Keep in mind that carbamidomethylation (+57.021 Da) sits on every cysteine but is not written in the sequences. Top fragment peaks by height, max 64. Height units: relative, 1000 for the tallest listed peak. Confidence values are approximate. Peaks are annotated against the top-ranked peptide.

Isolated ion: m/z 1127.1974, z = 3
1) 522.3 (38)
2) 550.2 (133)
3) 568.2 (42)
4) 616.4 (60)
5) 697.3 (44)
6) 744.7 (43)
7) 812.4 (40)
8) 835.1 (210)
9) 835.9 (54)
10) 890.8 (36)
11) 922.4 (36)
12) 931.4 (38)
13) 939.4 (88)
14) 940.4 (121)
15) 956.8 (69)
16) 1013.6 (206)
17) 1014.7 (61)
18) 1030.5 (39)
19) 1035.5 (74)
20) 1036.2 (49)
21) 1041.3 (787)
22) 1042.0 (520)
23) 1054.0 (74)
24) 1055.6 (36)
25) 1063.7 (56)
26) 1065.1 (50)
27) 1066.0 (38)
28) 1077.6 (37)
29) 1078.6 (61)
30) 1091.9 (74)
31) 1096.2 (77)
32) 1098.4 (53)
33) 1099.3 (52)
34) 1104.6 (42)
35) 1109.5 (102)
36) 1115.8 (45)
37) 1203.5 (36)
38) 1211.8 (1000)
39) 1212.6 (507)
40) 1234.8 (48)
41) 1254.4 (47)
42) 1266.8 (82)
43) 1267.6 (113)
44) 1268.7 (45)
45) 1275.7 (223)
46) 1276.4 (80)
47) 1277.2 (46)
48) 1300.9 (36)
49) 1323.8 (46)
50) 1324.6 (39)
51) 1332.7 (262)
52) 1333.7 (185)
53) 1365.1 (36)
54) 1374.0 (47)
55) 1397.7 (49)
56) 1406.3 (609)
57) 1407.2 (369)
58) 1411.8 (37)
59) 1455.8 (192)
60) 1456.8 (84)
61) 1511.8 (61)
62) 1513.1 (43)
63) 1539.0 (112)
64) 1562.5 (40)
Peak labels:
y(5): 616.4
y(14)(2+): 835.1
y(17)(2+) +NNE: 1013.6
y(19)(2+) +AV: 1098.4
y(21)(2+) +PE: 1211.8
y(22)(2+) +Q: 1275.7
y(23)(2+) +N: 1332.7
y(24)(2+) +F: 1406.3
y(25)(2+) +V: 1455.8
y(27)(3+) +PN: 1041.3
b(6): 568.2
b(28)(2+): 1539.0
y(22)-H2O(2+): 1266.8
b(6)-H2O: 550.2
b(7)-H2O: 697.3
b(8)-NH3: 812.4
b(9)-H2O: 939.4
b(9)-NH3: 940.4
Call: EGAPNVFNQPEAVNNEPREPSMNLQPTDQR at M+1 [0.85]; or anything else [0.15]
Elemental formula: C141H220N44O51S
Monoisotopic mass: 3377.5695 Da
Observed mass: 3378.570 Da (M+1 peak)

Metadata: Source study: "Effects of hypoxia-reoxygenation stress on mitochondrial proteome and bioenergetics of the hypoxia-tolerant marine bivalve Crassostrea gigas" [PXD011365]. The sample was obtained from Magallana gigas. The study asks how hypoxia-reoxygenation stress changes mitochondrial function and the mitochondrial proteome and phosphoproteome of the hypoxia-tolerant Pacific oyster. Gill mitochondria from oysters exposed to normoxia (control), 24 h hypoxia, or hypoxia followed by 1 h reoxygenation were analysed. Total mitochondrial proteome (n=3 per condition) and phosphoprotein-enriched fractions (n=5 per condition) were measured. The sample: material: gill mitochondria; extract: phosphoprotein-enriched mitochondrial proteins. Enzymatic digestion was performed using trypsin. Expect fragment mass errors of up to 0.5 m/z.